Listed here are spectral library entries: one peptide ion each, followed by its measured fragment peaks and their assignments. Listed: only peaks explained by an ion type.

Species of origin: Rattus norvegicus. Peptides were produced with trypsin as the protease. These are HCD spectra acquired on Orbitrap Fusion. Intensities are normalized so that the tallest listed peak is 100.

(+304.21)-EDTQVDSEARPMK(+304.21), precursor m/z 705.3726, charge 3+
305.214	62	cleaved tag
340.211	10	y3++
406.262	19	a1
418.261	12	y4++
434.257	63	b1
444.220	15	int. SEAR
451.320	71	y1
453.779	54	y5++
518.300	8	y6++
549.284	76	b2
561.816	100	y7++
582.361	9	y2
632.319	9	b3-H2O
650.331	16	b3
679.413	92	y3
718.353	31	b10++
778.390	47	b4
783.416	29	y11++
783.918	31	y11++ isotope
818.488	9	y4-NH3
877.458	25	b5
992.487	61	b6
1122.624	19	y7
1208.564	12	b8
1237.654	20	y8
Estimated confidence: firm

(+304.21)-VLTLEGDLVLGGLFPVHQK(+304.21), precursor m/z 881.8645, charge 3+
120.081	13	imm. F
228.134	7	int. LGG
284.088	5	int. EGD-H2O
302.098	14	int. EGD
305.214	31	cleaved tag
334.187	7	int. PVH
358.722	41	y3++
376.288	14	a1
404.283	39	b1
408.255	5	y4++
415.182	8	int. LEGD
451.320	100	y1
456.783	19	y5++
517.367	26	b2
530.317	13	y6++
562.351	15	y2-NH3
579.378	30	y2
600.403	9	b3-H2O
618.414	37	b3
716.437	33	y3
731.498	25	b4
815.503	6	y4
860.540	11	b5
912.558	41	y5
1032.589	73	b7
1059.625	8	y6
1145.673	24	b8
1244.738	12	b9
1286.750	5	y9
1287.756	8	y9 isotope
Estimated confidence: firm

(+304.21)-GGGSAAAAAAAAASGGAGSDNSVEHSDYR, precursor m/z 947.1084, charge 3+
158.093	3	y1-NH3
175.119	10	y1
202.082	4	int. GGS
214.119	15	int. AAA
285.156	6	int. AAAA
305.214	5	cleaved tag
321.156	5	y2-NH3
338.182	100	y2
362.235	4	b1
419.258	3	b2
453.209	10	y3
476.279	3	b3
540.241	17	y4
545.300	8	b4-H2O
553.746	3	y9++
563.310	15	b4
606.352	3	a5
616.337	6	b5-H2O
634.347	47	b5
677.300	35	y5
677.388	3	a6
683.287	3	y12++
705.385	47	b6
747.317	4	y14++
748.428	3	a7
776.422	45	b7
806.342	17	y6
819.342	4	y16++
847.458	29	b8
890.498	2	a9
905.411	6	y7
918.496	26	b9
989.532	17	b10
992.442	11	y8
1060.569	12	b11
1089.460	4	y9-NH3
1106.485	24	y9
1131.606	8	b12
1202.642	5	b13
1221.513	5	y10
1308.543	7	y11
1365.565	21	y12
1436.603	8	y13
1493.624	9	y14
1533.624	2	y15-NH3
1550.646	16	y15
1620.661	2	y16-NH3
1637.677	16	y16
1708.716	9	y17
1779.754	6	y18
1850.786	3	y19
1851.788	5	y19 isotope
Estimated confidence: firm

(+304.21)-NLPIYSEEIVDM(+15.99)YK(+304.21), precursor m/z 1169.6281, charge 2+
136.076	5	imm. Y
183.149	8	int. LP-CO
211.144	8	int. LP
217.082	2	int. SE
241.082	4	int. EE-H2O
259.092	12	int. EE
305.214	27	cleaved tag
346.125	2	int. SEE
374.207	3	int. PIY
391.263	11	a1
419.257	100	b1
451.320	45	y1
461.239	2	int. PIYS
504.347	33	a2
509.187	3	int. YSEE
532.341	77	b2
590.282	2	int. PIYSE
614.383	16	y2
629.394	12	b3
697.421	30	y3-CH4SO
714.483	14	a4
719.325	10	int. PIYSEE
725.452	2	b4-NH3
742.479	21	b4
761.419	8	y3
812.448	18	y4-CH4SO
876.445	7	y4
877.549	2	a5
905.541	10	b5
911.517	10	y5-CH4SO
974.565	2	b6-H2O
975.515	4	y5
992.574	5	b6
1024.598	4	y6-CH4SO
1121.618	5	b7
1137.628	11	p-CH4SO++
1153.641	4	y7-CH4SO
1222.663	4	a8
1250.660	15	b8
1282.686	3	y8-CH4SO
1335.752	2	a9
1363.744	5	b9
1369.714	4	y9-CH4SO
1462.809	3	b10
1532.776	4	y10-CH4SO
1577.837	4	b11
1742.918	5	y12-CH4SO
Estimated confidence: firm

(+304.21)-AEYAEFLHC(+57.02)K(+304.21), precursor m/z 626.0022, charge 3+
120.081	61	imm. F
136.076	12	imm. Y
201.087	8	int. AE
223.155	4	int. LH-CO
251.150	10	int. LH
298.097	10	int. HC(+57.02)
305.214	26	cleaved tag
306.179	3	y2++
348.156	2	int. AEF
348.256	6	a1
364.150	5	int. EYA
374.708	40	y3++
376.252	21	b1
398.219	4	int. FLH
411.181	2	int. LHC(+57.02)
431.250	5	y4++
451.320	57	y1
477.299	3	a2
504.785	3	y5++
505.294	36	b2
527.263	2	int. EFLH
593.340	2	y2-H2O
594.323	2	y2-NH3
611.351	100	y2
633.329	3	b8++
640.362	6	a3
668.358	45	b3
711.400	4	a4
739.395	49	b4
748.410	41	y3
840.443	8	a5
861.493	7	y4
868.437	95	b5
987.511	13	a6
1008.561	5	y5
1015.505	41	b6
1100.592	2	a7
1128.589	16	b7
1137.604	3	y6
1208.641	2	y7
1209.645	2	y7 isotope
Estimated confidence: firm

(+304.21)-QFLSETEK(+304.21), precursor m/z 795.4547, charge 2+
233.165	3	int. FL-CO
261.159	1	int. FL
305.214	32	cleaved tag
405.278	24	a1
433.273	100	b1
451.320	49	y1
552.346	21	a2
562.351	3	y2-H2O
580.341	56	b2
580.363	19	y2
665.430	19	a3
676.398	2	b3-NH3
681.410	39	y3
693.425	43	b3
752.463	4	a4
762.446	3	b4-H2O
780.457	25	b4
786.450	3	p-H2O++
786.945	5	p-NH3++
792.442	3	y4-H2O
810.452	18	y4
879.474	5	y5-H2O
881.504	6	a5
891.488	8	b5-H2O
897.485	39	y5
909.500	26	b5
992.544	5	b6-H2O
1111.594	3	a7
1121.578	4	b7-H2O
1139.590	16	b7
1157.635	21	y7
Estimated confidence: firm